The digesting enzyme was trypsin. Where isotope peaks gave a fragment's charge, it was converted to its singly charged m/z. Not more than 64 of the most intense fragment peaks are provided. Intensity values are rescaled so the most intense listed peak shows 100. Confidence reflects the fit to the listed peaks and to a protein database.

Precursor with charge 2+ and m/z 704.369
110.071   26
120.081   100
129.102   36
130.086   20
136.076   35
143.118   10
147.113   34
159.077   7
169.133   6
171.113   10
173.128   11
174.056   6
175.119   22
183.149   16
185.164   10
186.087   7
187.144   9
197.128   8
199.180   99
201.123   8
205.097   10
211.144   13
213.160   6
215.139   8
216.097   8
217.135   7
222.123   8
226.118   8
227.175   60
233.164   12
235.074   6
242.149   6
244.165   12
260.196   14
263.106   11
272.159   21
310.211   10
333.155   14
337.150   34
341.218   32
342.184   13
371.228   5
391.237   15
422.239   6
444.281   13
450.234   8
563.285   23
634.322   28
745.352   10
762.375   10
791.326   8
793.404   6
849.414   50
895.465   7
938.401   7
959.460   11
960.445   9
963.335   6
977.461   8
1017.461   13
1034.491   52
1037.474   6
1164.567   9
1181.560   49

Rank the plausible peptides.
LLFGQSQAGDMLK
Estimated confidence: high, 99%
Alternative assignments: none found

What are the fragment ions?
[(120.08, "Imm-F"), (129.10, "y1-H2O+"), (130.09, "y1-NH3+"), (147.11, "y1+"), (186.09, "int. GQ"), (199.18, "a2+"), (205.10, "int. FG"), (216.10, "int. QS"), (227.18, "b2+"), (260.20, "y2+"), (333.16, "int. FGQ"), (391.24, "y3+"), (563.29, "y5+"), (634.32, "y6+"), (745.35, "y7-NH3+"), (762.38, "y7+"), (849.41, "y8+"), (959.46, "y9-H2O+"), (960.45, "y9-NH3+"), (977.46, "y9+"), (1017.46, "y10-NH3+"), (1034.49, "y10+"), (1181.56, "y11+")]

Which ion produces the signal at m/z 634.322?
The signal at m/z 634.322 is annotated y6+: the last 6 residues (AGDMLK), charge 1+.

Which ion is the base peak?
m/z 120.081 corresponds to Imm-F, i.e. the immonium ion of phenylalanine.

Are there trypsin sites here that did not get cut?
No, none.